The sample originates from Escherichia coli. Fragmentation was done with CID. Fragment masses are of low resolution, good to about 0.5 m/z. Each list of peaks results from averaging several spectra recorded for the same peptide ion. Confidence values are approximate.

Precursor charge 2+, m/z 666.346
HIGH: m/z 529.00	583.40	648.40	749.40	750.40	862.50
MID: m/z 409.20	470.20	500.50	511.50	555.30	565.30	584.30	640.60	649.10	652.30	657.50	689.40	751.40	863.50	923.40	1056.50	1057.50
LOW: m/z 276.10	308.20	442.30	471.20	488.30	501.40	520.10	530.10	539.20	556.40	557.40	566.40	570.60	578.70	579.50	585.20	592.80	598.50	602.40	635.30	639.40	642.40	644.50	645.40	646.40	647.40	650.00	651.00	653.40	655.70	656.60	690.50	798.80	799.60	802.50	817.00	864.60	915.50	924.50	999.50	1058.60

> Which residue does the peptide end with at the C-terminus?
R, arginine.

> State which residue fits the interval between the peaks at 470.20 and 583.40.
The distance between the peaks is 113.20, which fits the residue mass of leucine or isoleucine (L/I), 113.08.

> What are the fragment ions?
y3	409.20
y7	749.40
y8	862.50
y9	999.50
y9^2	500.50
y10	1056.50
y10^2	529.00
y11^2	592.80
b2	276.10
b4	470.20
b5	583.40
b9	923.40
y6-NH3	645.40
b6-H2O	652.30
a4	442.30
a5	555.30
precursor-H2O^2	657.50
b4 isotope	471.20
b5 isotope	584.30
y7 isotope	750.40
y8 isotope	863.50
b9 isotope	924.50
y10 isotope	1057.50

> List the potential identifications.
FQGHISPGVYAR
Est. probability: 99%
Other candidates: -

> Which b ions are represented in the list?
b2, b4, b5 and b9.

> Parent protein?
Pyruvate dehydrogenase E1 component (aceE, P0AFG8), residues 140 to 151.

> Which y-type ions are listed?
y3, y7, y8, y9, y10 and y11.

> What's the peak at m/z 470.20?
Identity of m/z 470.20: b4 - the first 4 residues (FQGH), charge 1+.